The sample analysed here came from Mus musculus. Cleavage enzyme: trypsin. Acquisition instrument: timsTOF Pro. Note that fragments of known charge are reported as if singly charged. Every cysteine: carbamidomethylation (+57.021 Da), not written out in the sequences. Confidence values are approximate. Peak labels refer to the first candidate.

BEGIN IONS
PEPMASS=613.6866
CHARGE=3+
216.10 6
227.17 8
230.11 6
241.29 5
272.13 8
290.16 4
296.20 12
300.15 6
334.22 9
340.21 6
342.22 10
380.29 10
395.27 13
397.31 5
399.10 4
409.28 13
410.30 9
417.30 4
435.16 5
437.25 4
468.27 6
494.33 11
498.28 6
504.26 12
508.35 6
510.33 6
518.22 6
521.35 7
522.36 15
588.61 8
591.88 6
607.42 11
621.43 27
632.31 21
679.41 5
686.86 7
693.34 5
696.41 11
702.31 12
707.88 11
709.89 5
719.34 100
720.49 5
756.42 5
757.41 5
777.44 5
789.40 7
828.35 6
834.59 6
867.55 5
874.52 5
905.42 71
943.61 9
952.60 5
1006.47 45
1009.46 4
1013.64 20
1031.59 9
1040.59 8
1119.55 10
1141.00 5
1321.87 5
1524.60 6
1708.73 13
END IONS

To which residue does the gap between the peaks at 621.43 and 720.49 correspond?
The gap comes to 99.06. The residue that fits is valine (V), residue mass 99.07.

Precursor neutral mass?
1838.038 Da, where the mass equals 3 times (m/z − 1.00728).

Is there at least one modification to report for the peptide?
Nope.

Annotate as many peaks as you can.
504.26 is y4; 632.31 is y5 +Q; 719.34 is y6 +S; 905.42 is y7 +W; 1006.47 is y8 +T; 1119.55 is y9 +I; 707.88 is y12 2+ +PVV; 757.41 is y13 2+ +V; 227.17 is b2 +II; 522.36 is b5 +VVP; 621.43 is b6 +V; 720.49 is b7 +V; 272.13 is y2-NH3; 702.31 is y6-NH3; 296.20 is int(VVP); 409.28 is int(IVVP); 510.33 is int(PVVIT); 696.41 is int(PVVITW)

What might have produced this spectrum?
IIVVPVVITWSQNTNR
Conf.: 99%
Other candidates: -

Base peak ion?
Ion: y6. m/z: 719.34. Corresponds to the last 6 residues (SQNTNR), charge 1+.

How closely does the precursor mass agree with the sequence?
The theoretical value, m/z 613.6877, yields a relative error of -1.9 ppm.

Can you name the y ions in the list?
y4, y5, y6, y7, y8, y9, y12 and y13.

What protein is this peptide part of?
Retrotransposon-derived protein PEG10 (Peg10, Q7TN75), residues 909 to 924.